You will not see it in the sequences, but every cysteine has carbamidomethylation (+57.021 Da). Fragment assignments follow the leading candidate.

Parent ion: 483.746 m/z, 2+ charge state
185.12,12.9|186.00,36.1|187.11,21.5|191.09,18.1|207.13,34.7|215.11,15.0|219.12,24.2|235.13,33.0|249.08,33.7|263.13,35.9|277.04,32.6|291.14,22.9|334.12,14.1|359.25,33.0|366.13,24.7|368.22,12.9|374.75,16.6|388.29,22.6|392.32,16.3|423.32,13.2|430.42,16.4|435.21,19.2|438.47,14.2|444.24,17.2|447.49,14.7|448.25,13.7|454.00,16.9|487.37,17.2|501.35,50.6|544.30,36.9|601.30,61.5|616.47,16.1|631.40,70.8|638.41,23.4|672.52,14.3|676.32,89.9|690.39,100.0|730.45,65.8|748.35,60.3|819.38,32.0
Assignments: 359.25 is y3 +PSR; 487.37 is y5 +GA; 544.30 is y6 +G; 601.30 is y7 +G; 748.35 is y8 +F; 374.75 is y8++; 819.38 is y9 +A; 219.12 is b2 +FA; 366.13 is b3 +F; 423.32 is b4 +G; 191.09 is a2
Best candidate: FAFGGGAPSR - 0.99
PTMs: none
Molecular formula: C44H63N13O12
From protein: Phosphoglycerate kinase (CGC20_31990, A0A504X9A0)
Protein positions: 427-436
Neutral mass: 965.477 Da
Order not shown by the fragments: G6-A7, P8-R10

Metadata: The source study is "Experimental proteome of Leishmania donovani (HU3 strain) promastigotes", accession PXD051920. In terms of species, the sample is from Leishmania donovani. The sample was digested using trypsin. Instrument = LTQ Orbitrap Velos. Low-resolution MS/MS; allow 0.5 m/z on fragment masses.